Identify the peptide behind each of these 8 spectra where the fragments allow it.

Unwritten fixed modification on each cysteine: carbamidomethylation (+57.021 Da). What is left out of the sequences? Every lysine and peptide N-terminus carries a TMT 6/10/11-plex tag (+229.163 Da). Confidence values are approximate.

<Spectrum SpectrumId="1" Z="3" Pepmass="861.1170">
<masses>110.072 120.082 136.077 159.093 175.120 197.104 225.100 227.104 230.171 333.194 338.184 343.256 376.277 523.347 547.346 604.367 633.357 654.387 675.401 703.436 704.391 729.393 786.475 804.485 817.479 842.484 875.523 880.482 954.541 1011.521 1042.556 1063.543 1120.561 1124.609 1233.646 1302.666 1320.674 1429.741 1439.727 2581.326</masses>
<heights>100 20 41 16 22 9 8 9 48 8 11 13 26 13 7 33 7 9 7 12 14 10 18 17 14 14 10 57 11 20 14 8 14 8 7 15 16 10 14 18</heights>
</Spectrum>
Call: LNFASGGNGGISH(ox)LMPEMFK 0.90
Mods: oxidation on H13 | Formula: C109[13C]8H183N27[15N]2O32S2 | Order taken from the database: N2-F3, S5-H13, P16-E17
Peak labels: 376.277 = y1, 523.347 = y2, 654.387 = y3, 880.482 = y5, 1011.521 = y6, 1124.609 = y7, 343.256 = b1, 604.367 = b3, 675.401 = b4, 1439.727 = b13-18, 2581.326 = precursor, 227.104 = internal PE, 110.072 = immonium H, 120.082 = immonium F, 230.171 = intact tag

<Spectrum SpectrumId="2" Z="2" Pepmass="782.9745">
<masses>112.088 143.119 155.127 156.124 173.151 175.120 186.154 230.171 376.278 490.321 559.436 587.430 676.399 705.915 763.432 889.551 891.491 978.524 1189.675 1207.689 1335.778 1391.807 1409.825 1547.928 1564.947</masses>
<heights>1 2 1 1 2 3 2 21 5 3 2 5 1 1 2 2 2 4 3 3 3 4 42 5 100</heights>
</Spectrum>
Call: KSGASWNK 0.90
Mods: only the fixed ones | Formula: C62[13C]12H120N15[15N]3O18 | Order taken from the database: G3-A4
Peak labels: 376.278 = y1, 490.321 = y2, 676.399 = y3, 763.432 = y4, 891.491 = y6, 978.524 = y7, 587.430 = b1, 889.551 = b5, 1189.675 = b7, 559.436 = a1, 1564.947 = precursor, 230.171 = intact tag

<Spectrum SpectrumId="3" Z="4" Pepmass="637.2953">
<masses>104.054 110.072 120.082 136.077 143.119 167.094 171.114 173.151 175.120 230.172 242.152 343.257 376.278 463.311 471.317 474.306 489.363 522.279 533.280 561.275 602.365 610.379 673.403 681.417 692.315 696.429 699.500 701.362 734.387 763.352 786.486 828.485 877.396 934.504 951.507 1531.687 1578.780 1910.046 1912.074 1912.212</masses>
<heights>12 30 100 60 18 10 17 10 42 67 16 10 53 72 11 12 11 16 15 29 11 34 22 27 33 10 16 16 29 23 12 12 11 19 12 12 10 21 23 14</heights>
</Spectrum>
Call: DSEMANSSNTECYFAFSK 0.99
Mods: only the fixed ones | Formula: C103[13C]8H166N24[15N]2O38S2 | Order taken from the database: D1-E3, S7-Y13
Peak labels: 376.278 = y1, 463.311 = y2, 610.379 = y3, 681.417 = y4, 828.485 = y5, 561.275 = b3, 692.315 = b4, 763.352 = b5, 877.396 = b6, 533.280 = a3, 104.054 = immonium M, 120.082 = immonium F, 136.077 = immonium Y, 230.172 = intact tag

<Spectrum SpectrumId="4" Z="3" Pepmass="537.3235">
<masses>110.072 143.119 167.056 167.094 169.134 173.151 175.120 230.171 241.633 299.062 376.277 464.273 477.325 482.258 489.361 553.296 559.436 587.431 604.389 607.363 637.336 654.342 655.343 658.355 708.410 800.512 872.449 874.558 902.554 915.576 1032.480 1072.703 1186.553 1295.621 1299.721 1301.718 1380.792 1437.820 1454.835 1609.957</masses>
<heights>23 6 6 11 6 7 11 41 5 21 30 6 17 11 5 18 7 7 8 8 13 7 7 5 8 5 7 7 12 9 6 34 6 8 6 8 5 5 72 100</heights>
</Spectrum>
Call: KWETSSGK 0.90
Mods: only the fixed ones | Formula: C64[13C]12H123N14[15N]3O20 | Order taken from the database: W2-E3, S5-G7
Peak labels: 376.277 = y1, 607.363 = y4, 708.410 = y5, 587.431 = b1, 902.554 = b3, 559.436 = a1, 874.558 = a3, 1609.957 = precursor, 230.171 = intact tag

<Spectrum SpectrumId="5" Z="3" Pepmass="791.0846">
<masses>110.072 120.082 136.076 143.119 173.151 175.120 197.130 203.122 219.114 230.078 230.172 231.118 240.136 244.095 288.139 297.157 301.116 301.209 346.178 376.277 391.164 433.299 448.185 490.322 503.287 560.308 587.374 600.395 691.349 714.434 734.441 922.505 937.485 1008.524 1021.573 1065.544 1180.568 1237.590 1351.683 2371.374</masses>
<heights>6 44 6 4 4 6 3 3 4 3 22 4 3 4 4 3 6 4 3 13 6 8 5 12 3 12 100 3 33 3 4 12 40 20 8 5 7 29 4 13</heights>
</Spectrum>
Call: AAMGMVFAGDGIVMGFPGGK 0.99
Mods: only the fixed ones | Formula: C101[13C]8H173N23[15N]2O27S3 | Order taken from the database: A2-M3, V6-F7, M14-G15
Peak labels: 376.277 = y1, 433.299 = y2, 490.322 = y3, 587.374 = y4, 734.441 = y5, 922.505 = y7, 1021.573 = y8, 301.209 = b1, 503.287 = b3, 560.308 = b4, 691.349 = b5, 937.485 = b7, 1008.524 = b8, 1065.544 = b9, 1180.568 = b10, 1237.590 = b11, 203.122 = internal MV-28, 219.114 = internal FA, 230.078 = internal GDG, 231.118 = internal MV, 244.095 = internal AGD, 288.139 = internal GMV, 301.116 = internal AGDG, 391.164 = internal FAGD, 120.082 = immonium F, 230.172 = intact tag

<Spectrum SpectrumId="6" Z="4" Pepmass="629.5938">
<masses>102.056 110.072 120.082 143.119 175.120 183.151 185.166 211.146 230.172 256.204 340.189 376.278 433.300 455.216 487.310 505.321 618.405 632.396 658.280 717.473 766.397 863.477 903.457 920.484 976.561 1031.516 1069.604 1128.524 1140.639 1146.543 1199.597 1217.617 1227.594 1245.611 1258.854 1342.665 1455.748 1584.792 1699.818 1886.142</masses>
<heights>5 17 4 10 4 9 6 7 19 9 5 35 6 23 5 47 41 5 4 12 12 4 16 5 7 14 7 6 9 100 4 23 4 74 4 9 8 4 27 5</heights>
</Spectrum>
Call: TGSSGFHQDVPLEDVVIEK 0.99
Mods: only the fixed ones | Formula: C106[13C]8H181N25[15N]2O36 | Order taken from the database: T1-F6
Peak labels: 376.278 = y1, 505.321 = y2, 618.405 = y3, 717.473 = y4, 766.397 = b6, 903.457 = b7, 1031.516 = b8, 1146.543 = b9, 1245.611 = b10, 1342.665 = b11, 1455.748 = b12, 1584.792 = b13, 1699.818 = b14, 487.310 = y2-18, 1128.524 = b9-18, 1227.594 = b10-18, 1217.617 = a10, 183.151 = internal PL-28, 211.146 = internal PL, 340.189 = internal PLE, 455.216 = internal PLED, 102.056 = immonium E, 110.072 = immonium H, 120.082 = immonium F, 230.172 = intact tag

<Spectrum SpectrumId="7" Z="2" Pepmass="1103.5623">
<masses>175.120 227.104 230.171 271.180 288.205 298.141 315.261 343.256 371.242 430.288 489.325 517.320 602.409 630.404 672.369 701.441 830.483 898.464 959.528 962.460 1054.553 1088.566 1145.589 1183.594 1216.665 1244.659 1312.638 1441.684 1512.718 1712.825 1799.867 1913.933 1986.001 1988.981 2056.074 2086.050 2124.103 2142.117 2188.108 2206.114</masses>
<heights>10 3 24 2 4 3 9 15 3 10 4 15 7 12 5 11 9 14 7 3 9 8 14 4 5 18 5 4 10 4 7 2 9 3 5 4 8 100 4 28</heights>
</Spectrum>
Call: LSSIAEEEGVPEATEM(ox)IR 0.99
Mods: oxidation on M16 | Formula: C90[13C]4H157N22[15N]O35S | Order taken from the database: P11-M16
Peak labels: 175.120 = y1, 288.205 = y2, 962.460 = y8, 343.256 = b1, 430.288 = b2, 517.320 = b3, 630.404 = b4, 701.441 = b5, 830.483 = b6, 959.528 = b7, 1088.566 = b8, 1145.589 = b9, 1244.659 = b10, 271.180 = y2-17, 371.242 = y3-64, 672.369 = y6-64, 898.464 = y8-64, 1054.553 = y10-64, 1183.594 = y11-64, 1312.638 = y12-64, 1441.684 = y13-64, 1512.718 = y14-64, 1799.867 = y17-64, 315.261 = a1, 489.325 = a3, 602.409 = a4, 1216.665 = a10, 2206.114 = precursor, 298.141 = internal PEA, 230.171 = intact tag

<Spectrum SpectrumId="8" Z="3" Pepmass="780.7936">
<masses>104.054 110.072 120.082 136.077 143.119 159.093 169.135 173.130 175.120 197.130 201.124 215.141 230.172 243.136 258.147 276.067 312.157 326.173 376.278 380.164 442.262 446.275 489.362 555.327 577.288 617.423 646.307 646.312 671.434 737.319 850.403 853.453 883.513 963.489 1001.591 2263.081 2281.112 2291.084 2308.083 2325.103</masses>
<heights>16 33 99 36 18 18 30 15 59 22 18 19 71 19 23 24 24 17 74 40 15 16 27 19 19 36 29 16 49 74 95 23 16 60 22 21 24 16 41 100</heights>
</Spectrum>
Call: TPVLVFDIETIPDVAGLRR 0.60
Peak labels: 175.120 = y1, 671.434 = y6, 883.513 = y8, 442.262 = y8^2, 1001.591 = b7, 312.157 = internal PDV, 326.173 = internal IPD, 120.082 = immonium F, 230.172 = intact tag

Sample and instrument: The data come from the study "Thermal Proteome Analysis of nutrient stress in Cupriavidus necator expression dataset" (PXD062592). Sample organism: Cupriavidus necator H16. The proteins were cleaved with trypsin. The mass spectrometer was Q Exactive. Processing: isotope clusters collapsed and converted to charge 1; other peaks left as measured.